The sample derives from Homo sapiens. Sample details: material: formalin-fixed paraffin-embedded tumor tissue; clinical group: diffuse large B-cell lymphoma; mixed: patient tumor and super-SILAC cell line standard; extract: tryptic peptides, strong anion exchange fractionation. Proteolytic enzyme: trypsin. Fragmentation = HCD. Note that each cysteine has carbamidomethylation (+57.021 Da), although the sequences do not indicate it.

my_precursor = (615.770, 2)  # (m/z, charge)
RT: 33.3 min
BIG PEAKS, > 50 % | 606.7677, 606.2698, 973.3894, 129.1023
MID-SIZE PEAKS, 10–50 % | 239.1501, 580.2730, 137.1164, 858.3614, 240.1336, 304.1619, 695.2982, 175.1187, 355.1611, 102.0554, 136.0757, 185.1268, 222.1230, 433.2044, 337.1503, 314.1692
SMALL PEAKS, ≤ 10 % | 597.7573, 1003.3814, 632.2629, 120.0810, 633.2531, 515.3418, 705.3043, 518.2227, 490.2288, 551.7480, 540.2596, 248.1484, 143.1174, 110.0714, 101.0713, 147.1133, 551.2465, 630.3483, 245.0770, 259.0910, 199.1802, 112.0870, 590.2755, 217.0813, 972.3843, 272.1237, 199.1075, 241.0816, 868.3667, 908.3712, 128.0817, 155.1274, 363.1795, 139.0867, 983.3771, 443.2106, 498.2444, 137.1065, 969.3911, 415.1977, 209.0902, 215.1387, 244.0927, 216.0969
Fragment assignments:
| m/z | ion |
|---|---|
| 175.1187 | y1 |
| 304.1619 | y2 |
| 433.2044 | y3 |
| 580.2730 | y4 |
| 695.2982 | y5 |
| 858.3614 | y6 |
| 973.3894 | y7 |
| 551.2465 | y8^2+ |
| 415.1977 | y3-H2O |
| 239.1501 | b2-H2O |
| 240.1336 | b2-NH3 |
| 355.1611 | b3-NH3 |
| 518.2227 | b4-NH3 |
| 632.2629 | b5-H2O |
| 633.2531 | b5-NH3 |
| 908.3712 | b7-H2O |
| 101.0713 | a1 |
| 606.2698 | p-H2O^2+ |
| 606.7677 | p-NH3^2+ |
| 241.0816 | int EE-H2O |
| 259.0910 | int EE |
| 102.0554 | Imm-E |
| 112.0870 | Imm-R-NH3 |
| 120.0810 | Imm-F |
| 136.0757 | Imm-Y |
| 551.7480 | y8^2+ isotope |
Peptide matches:
1) QKDYDFEER picked at isotope +1 (45%)
2) Q[+0.9840]KDYDFEER (40%)
Either deamidation, or the instrument picked a heavier isotope.
From protein: Zinc finger matrin-type protein 2 (ZMAT2, Q96NC0)
Position in protein: 137-145